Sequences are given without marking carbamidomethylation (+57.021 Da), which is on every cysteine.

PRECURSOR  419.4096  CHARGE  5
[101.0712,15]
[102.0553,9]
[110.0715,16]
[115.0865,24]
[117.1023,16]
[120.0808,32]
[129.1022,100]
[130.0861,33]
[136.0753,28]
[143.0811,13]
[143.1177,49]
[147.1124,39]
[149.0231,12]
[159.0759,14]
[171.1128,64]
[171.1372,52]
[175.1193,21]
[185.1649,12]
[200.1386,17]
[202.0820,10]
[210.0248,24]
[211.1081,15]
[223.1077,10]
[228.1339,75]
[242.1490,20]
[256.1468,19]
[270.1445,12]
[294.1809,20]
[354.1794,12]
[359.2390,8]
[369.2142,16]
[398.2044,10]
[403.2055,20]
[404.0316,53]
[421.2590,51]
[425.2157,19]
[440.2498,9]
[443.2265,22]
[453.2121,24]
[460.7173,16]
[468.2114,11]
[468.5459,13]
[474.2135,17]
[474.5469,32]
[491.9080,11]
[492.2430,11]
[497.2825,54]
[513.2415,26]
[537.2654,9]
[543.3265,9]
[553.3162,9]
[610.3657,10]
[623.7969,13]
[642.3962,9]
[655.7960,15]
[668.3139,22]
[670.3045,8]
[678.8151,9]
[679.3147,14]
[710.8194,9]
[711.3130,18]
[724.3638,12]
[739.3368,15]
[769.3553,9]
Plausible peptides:
1) VAASNIVQM(ox)KDDHDKMFK | 0.99
Monoisotopic mass: 2092.0081 Da; Mass error: +1.7 ppm; Cleavages seen: 10 of 17; Taxon: Homo sapiens; Observed mass: 2092.012 Da; Order not fixed by the main ion series: V1-A2, S4-N5, V7-Q8, M9-D11, H13-D14, K15-M16
Matched peaks:
m/z 101.0712: Imm-Q
m/z 110.0715: Imm-H
m/z 120.0808: Imm-F
m/z 129.1022: y1-H2O
m/z 130.0861: y1-NH3
m/z 143.1177: a2
m/z 147.1124: y1
m/z 171.1128: b2
m/z 242.1490: b3
m/z 294.1809: y2
m/z 403.2055: y6^2
m/z 443.2265: b5
m/z 460.7173: y7^2
m/z 513.2415: y12^3
m/z 553.3162: y4
m/z 623.7969: y10-CH4SO^2
m/z 655.7960: y10^2
m/z 710.8194: y11-H2O^2
m/z 711.3130: y11-NH3^2
m/z 769.3553: y12^2

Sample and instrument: Taxonomy: Homo sapiens. Enzymatic digestion was performed using trypsin. The spectra were recorded with HCD fragmentation.